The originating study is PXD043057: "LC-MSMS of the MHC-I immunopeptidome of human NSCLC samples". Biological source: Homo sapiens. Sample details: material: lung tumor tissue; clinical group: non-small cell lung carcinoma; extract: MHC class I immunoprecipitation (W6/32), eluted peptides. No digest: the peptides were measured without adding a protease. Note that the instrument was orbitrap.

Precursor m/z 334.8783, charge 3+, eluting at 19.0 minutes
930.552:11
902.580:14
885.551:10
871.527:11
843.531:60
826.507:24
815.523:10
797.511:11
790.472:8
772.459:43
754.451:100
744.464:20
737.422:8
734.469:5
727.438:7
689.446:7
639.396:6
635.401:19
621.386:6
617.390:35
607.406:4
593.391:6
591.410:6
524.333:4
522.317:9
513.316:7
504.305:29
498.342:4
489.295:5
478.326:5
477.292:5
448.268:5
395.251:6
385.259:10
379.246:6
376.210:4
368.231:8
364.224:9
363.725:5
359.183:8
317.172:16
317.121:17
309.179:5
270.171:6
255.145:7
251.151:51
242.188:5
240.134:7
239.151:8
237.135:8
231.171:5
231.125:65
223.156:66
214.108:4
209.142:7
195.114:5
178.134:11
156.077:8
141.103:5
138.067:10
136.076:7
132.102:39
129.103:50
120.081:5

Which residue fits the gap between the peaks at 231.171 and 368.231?
The match is histidine (H): gap 137.060, residue mass 137.059.

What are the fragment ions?
132.102 y1 +L; 231.171 y2 +V; 368.231 y3 +H; 251.151 b2 +HL; 379.246 b3 +K; 635.401 b5 +QK; 772.459 b6 +H; 871.527 b7 +V; 489.295 b4-H2O; 617.390 b5-H2O; 754.451 b6-H2O; 223.156 a2; 607.406 a5; 744.464 a6; 843.531 a7; 385.259 internal-KQK; 498.342 internal-LKQK; 522.317 internal-KQKH

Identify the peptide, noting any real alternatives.
HLKQKHVL
Probability: 0.99